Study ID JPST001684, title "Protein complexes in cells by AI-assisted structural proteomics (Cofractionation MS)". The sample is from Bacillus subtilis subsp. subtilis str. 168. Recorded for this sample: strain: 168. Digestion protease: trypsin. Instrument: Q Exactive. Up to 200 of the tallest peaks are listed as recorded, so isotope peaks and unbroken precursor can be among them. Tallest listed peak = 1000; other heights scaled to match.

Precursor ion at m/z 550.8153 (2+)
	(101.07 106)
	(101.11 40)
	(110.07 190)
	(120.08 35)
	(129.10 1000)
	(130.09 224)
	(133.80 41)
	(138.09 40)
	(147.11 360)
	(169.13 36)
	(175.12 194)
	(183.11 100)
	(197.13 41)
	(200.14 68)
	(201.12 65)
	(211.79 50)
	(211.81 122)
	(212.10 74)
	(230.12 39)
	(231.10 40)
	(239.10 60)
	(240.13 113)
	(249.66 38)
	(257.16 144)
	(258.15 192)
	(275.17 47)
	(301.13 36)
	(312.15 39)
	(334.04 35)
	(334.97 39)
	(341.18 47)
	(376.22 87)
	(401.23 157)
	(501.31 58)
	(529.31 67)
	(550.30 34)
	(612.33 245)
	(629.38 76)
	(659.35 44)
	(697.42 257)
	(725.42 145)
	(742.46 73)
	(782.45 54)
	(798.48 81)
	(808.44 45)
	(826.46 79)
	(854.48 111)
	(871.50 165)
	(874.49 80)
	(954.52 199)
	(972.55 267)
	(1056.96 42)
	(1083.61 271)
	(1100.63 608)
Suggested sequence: RLMPNITQK [very high]
Modifications: none | Molecular formula: C47H85N15O13S | Calculated monoisotopic mass: 1099.6172 Da | Precursor error: -1.0 ppm | Backbone bonds with an ion: 5 of 8 | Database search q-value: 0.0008 | From protein: Uncharacterized HTH-type transcriptional regulator YtcD (ytcD, O34533) | Residues the ladder does not order: R1-M3, P4-N5
Marked peaks: 101.07 is Imm-Q, 101.11 is Imm-K, 129.10 is y1-H2O, 130.09 is y1-NH3, 147.11 is y1, 257.16 is y2-H2O, 258.15 is y2-NH3, 275.17 is y2, 376.22 is y3, 401.23 is b3, 612.33 is b5, 697.42 is a6, 725.42 is b6, 826.46 is b7, 954.52 is b8, 1100.63 is parent